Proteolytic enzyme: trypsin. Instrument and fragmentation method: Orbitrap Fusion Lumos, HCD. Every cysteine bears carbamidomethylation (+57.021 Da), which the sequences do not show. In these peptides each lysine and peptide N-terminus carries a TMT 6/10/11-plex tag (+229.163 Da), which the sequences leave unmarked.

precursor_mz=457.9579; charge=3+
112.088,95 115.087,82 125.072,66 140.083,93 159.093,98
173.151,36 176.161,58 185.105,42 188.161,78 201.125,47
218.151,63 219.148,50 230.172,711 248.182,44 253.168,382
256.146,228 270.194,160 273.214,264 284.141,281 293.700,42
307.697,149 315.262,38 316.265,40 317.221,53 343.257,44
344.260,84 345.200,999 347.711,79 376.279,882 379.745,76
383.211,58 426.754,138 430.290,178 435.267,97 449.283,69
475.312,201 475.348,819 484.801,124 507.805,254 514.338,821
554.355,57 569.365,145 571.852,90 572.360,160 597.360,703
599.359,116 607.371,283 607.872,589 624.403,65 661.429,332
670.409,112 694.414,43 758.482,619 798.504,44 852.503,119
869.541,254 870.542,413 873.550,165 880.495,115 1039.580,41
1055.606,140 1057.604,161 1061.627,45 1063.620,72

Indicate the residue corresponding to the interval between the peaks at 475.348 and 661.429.
Here the gap is 186.081, a match for tryptophan (W) with its residue mass of 186.079.

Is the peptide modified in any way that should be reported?
Modifications to report: none.

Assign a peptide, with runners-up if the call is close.
1. DIRPWVK	confident

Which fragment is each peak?
345.200 [b1], 376.279 [y1], 514.338 [y6²⁺], 475.348 [y2], 230.172 [whole tag], 597.360 [b3-NH3], 758.482 [y4], 661.429 [y3], 284.141 [int PW], 256.146 [int PW-CO], 430.290 [a2], 270.194 [int IR], 307.697 [b3²⁺], 880.495 [b5-NH3], 159.093 [immonium W], 112.088 [immonium R-NH3], 347.711 [b4-NH3²⁺], 379.745 [y4²⁺], 449.283 [y5-NH3²⁺], 383.211 [int PWV], 694.414 [b4-NH3]

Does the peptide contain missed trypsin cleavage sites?
The peptide contains none.

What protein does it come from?
Radical sam protein, putative (Dhaf_4340, B8FUS5), residues 159 to 165.